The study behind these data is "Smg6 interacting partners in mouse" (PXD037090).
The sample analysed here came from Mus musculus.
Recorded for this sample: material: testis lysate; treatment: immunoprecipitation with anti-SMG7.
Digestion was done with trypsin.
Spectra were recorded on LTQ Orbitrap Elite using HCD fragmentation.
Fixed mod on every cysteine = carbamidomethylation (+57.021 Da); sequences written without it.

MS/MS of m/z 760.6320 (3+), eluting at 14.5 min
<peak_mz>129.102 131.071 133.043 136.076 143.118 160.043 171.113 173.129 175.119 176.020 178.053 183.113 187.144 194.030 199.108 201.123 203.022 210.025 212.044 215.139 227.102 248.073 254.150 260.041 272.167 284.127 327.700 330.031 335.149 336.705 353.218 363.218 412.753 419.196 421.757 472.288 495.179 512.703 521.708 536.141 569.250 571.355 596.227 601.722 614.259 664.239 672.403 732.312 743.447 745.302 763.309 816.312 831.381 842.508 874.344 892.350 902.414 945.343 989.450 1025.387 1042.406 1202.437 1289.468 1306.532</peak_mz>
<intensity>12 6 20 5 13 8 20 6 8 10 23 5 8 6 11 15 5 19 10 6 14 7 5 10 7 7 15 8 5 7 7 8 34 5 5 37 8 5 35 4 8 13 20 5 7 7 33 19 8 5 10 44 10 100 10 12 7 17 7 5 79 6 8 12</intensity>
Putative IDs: {"EVKCDMEVSCPEGYTCCR": "secure, 99%"}
Modifications: only the fixed ones; Share of listed intensity explained: 35%; Observed mass: 2278.874 Da; Residues whose order the peaks leave open: E1-M6, P11-E12, G13-Y14
Assigned peaks:
C(cam) immonium	133.043
Y immonium	136.076
y1	175.119
a2	201.123
y2	335.149
y3	495.179
y8-H2O++	512.703
y8++	521.708
y4	596.227
y9++	601.722
b5-H2O	614.259
b6-H2O	745.302
b6	763.309
y6	816.312
b7-H2O	874.344
b7	892.350
y8-NH3	1025.387
y8	1042.406
y9	1202.437
y10	1289.468
Probably mixed in: LTSDDSAVYYCAR (2+, m/z 760.84): b2 215.139, y4 569.250, y5 732.312, y6 831.381, y7 902.414, y8 989.450, y11 1306.532